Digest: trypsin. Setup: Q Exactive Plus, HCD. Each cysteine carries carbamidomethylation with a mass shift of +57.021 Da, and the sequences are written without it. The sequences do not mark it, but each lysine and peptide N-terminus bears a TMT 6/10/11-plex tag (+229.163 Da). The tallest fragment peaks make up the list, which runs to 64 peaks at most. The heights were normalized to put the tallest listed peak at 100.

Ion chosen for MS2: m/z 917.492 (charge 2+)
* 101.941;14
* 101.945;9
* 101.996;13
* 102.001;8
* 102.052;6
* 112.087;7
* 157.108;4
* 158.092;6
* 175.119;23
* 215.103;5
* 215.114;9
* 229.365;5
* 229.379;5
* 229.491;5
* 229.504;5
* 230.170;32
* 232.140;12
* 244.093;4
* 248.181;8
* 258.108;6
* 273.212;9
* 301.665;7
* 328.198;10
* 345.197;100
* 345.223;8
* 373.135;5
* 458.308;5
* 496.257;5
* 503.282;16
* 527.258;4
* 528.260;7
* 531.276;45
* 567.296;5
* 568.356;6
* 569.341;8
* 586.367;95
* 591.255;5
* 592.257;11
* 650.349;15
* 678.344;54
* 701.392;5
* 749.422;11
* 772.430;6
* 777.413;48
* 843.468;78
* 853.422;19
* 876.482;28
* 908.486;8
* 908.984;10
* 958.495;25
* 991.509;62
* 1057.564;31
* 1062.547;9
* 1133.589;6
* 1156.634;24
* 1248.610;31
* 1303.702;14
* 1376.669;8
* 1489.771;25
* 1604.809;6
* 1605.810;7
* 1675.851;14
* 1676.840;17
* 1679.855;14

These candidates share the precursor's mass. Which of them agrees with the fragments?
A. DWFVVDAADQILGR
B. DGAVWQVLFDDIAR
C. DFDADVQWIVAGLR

A

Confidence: 0.99
Assigned peaks: 175.119 y1, 232.140 y2, 345.223 y3, 458.308 y4, 586.367 y5, 701.392 y6, 772.430 y7, 843.468 y8, 958.495 y9, 1057.564 y10, 1156.634 y11, 1303.702 y12, 345.197 b1, 531.276 b2, 678.344 b3, 777.413 b4, 876.482 b5, 991.509 b6, 1062.547 b7, 1133.589 b8, 1248.610 b9, 1376.669 b10, 157.108 y1-H2O, 158.092 y1-NH3, 215.114 y2-NH3, 328.198 y3-NH3, 569.341 y5-NH3, 503.282 a2, 650.349 a3, 749.422 a4, 908.486 parent-H2O++, 215.103 int. VD, 244.093 int. DQ, 258.108 int. DAA, 373.135 int. DAAD, 112.087 Imm-R-NH3, 230.170 cleaved tag, 908.984 parent-H2O++ 13C